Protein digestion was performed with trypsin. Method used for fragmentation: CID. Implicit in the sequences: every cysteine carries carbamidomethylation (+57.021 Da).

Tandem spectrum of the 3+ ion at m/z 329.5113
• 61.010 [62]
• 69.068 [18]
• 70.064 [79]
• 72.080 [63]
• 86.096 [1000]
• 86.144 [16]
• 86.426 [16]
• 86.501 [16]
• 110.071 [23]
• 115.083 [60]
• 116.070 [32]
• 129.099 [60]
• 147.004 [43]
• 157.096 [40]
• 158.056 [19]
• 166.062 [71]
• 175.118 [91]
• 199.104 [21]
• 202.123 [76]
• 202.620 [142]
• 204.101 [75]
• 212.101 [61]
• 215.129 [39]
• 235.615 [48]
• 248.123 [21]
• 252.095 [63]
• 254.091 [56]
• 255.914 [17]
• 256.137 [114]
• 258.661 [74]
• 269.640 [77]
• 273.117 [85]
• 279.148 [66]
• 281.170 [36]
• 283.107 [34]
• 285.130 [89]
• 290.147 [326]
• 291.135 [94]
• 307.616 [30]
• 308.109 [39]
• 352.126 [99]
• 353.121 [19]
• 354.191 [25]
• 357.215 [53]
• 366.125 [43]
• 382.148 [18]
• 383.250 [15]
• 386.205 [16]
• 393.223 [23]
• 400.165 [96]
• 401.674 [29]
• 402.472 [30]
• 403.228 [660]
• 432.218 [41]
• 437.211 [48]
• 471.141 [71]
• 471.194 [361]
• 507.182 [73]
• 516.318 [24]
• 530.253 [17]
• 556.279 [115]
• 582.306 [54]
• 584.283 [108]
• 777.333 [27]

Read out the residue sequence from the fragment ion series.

Precursor: m/z 329.5113; charge: 3+; neutral mass: 985.512 Da.

y ladder, read from the C-terminal end, beginning with water plus a proton (19.018):
y1 175.118: +156.100 = R
y2 290.147: +115.029 = D
y3 403.228: +113.081 = L/I
y4 516.318: +113.090 = L/I
Subtracting the last y ion from MH+: 470.20 = an open gap

b ions: N-terminus first, starting mass one proton (1.007):
b2 285.130: +284.123 = tentatively F + H, order unknown
b3 400.165: +115.035 = D
b4 471.194: +71.029 = A
b5 584.283: +113.089 = L/I
Step from the final b ion to the whole peptide (MH+ - H2O): 384.23 = an open gap

So far the sequence reads <284.123>DALLDR, with masses in place of the unread parts. I and L are not distinguished.

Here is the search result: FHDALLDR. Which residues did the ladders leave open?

Gap 284.123 -> FH (284.127)
Its calculated mass is 985.498 Da, and the precursor gives 985.512.

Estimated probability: 0.90
Explained peaks:
m/z 175.118: y1
m/z 290.147: y2
m/z 403.228: y3
m/z 516.318: y4
m/z 258.661: y4++
m/z 285.130: b2
m/z 400.165: b3
m/z 471.194: b4
m/z 584.283: b5
m/z 273.117: y2-NH3
m/z 386.205: y3-NH3
m/z 382.148: b3-H2O
m/z 437.211: int HDAL
m/z 86.096: imm(L/I)
m/z 110.071: imm(H)